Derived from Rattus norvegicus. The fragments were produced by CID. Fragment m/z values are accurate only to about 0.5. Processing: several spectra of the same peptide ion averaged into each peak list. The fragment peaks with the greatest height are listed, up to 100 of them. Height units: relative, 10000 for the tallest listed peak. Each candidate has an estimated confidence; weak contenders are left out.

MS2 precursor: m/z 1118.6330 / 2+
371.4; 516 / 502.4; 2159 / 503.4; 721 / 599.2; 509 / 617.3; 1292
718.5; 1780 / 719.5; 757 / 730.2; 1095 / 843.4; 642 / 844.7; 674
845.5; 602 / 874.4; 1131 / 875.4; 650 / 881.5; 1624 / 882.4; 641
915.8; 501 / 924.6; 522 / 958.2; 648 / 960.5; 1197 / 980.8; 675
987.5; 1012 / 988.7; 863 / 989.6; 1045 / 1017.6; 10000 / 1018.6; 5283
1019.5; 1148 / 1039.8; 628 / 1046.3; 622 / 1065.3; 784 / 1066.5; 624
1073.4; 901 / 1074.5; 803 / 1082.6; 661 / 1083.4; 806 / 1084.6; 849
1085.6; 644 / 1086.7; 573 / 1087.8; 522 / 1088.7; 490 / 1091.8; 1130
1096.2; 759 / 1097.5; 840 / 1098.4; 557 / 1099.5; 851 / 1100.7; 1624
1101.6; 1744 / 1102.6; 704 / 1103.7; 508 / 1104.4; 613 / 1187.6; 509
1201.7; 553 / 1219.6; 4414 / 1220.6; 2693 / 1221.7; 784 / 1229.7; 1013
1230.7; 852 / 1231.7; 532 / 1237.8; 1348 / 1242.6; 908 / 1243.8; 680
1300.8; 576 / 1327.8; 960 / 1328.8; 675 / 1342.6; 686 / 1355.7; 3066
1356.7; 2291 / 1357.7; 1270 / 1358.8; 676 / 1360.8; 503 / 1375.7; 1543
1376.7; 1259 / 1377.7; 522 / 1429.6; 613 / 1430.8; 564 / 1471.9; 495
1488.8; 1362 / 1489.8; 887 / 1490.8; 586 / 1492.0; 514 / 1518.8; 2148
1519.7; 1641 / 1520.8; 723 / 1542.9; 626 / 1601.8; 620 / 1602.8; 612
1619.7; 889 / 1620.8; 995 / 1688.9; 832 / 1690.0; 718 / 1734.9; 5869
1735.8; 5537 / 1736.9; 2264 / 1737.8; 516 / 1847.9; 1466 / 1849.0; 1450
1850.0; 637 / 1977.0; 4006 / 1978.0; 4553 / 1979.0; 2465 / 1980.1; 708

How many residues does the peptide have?
Residue count: 19.

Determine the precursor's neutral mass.
Using (m/z − 1.00728) × 2, the mass is 2235.251 Da.

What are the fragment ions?
502.4 = y4, 503.4 = y4+i, 599.2 = y5-H2O, 617.3 = y5 or b6-H2O, 718.5 = y6, 719.5 = y6+i, 843.4 = b8-H2O, 881.5 = y7, 882.4 = y7+i, 958.2 = y16^2, 989.6 = a9, 1017.6 = b9, 1018.6 = b9+i, 1039.8 = y17^2, 1083.4 = y18^2, 1097.5 = b10-NH3, 1098.4 = b10-NH3+i, 1201.7 = y10-H2O, 1219.6 = y10, 1220.6 = y10+i, 1242.6 = b11, 1327.8 = a12, 1355.7 = b12, 1356.7 = b12+i, 1375.7 = y11, 1376.7 = y11+i, 1488.8 = y12, 1489.8 = y12+i, 1518.8 = b13, 1519.7 = b13+i, 1688.9 = y14, 1690.0 = y14+i, 1734.9 = b15, 1735.8 = b15+i, 1847.9 = b16, 1849.0 = b16+i, 1977.0 = b17, 1978.0 = b17+i

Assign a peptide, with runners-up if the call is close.
ASYLLSLLRPQIYTDLELK [99%]